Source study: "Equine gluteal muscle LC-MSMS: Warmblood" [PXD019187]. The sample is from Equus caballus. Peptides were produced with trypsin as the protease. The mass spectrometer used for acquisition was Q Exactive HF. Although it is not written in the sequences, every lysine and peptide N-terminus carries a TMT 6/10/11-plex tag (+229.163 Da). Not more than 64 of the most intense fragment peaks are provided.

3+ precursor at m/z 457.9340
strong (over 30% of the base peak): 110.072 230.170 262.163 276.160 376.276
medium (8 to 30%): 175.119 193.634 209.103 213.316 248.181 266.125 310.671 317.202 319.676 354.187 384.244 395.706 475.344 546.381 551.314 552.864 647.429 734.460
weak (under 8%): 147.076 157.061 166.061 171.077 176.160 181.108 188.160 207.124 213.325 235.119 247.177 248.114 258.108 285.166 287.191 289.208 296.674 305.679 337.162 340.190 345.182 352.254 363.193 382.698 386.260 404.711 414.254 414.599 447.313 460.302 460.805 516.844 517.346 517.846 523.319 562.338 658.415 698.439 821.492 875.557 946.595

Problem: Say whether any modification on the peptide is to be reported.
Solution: No reportable modification.

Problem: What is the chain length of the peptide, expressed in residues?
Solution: Number of residues: 9.

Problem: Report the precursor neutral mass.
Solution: 1370.780 Da. Working: subtract the proton mass 1.00728 from the m/z, then multiply by 3.

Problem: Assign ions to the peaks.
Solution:
y1 +K 376.28
y2 +V 475.34
y3 +A 546.38
y4 +T 647.43
y5 +S 734.46
y6 +S 821.49
b1 +S 317.20
b2 +P 414.25
b3 +H 551.31
b3 2+ 276.16
b4 2+ +S 319.68
b5 2+ +S 363.19
b4-H2O 2+ 310.67
b5-H2O 2+ 354.19
b6-H2O 2+ 404.71
a1 289.21
a2 386.26
a3 523.32
int(PH-CO) 207.12
int(PH) 235.12
imm(H) 110.07
intact tag 230.17

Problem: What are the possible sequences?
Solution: SPHSSTAVK
How sure: firm
Could also be: n/a

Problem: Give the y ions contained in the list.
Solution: y1, y2, y3, y4, y5 and y6.